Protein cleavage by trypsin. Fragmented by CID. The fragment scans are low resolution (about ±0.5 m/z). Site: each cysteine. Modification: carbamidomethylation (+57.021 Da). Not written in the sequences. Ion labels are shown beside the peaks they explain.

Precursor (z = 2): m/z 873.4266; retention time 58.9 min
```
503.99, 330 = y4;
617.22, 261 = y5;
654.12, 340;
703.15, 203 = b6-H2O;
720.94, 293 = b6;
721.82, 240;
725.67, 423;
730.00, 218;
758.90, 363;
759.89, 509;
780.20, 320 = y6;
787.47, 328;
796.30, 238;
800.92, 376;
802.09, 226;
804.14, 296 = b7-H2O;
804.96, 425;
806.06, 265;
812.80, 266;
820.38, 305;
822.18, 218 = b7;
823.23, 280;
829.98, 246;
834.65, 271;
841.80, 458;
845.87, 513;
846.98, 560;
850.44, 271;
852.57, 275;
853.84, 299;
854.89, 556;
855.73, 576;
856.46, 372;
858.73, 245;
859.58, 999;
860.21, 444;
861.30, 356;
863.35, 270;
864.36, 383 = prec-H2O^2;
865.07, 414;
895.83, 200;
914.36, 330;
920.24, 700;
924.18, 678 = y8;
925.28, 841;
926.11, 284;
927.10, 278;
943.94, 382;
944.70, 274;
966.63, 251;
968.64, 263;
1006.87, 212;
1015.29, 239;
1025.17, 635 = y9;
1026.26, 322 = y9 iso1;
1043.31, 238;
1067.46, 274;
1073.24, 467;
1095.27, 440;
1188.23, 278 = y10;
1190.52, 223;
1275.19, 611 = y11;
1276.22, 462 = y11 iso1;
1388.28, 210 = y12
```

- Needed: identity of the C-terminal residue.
  Lysine, written K.

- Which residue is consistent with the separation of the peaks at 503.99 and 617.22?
  The gap comes to 113.23. The residue that fits is leucine or isoleucine (L/I), residue mass 113.08.

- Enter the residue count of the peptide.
  The peptide has 15 residues.

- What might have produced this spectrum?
  VEELSYTGSYLDIEK
Chance of being right: 99%
Close rivals: none

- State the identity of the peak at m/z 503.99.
  m/z 503.99 is due to y4, that is, the last 4 residues (DIEK), charge 1+.

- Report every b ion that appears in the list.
  b6 and b7.

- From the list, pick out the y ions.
  y4, y5, y6, y8, y9, y10, y11 and y12.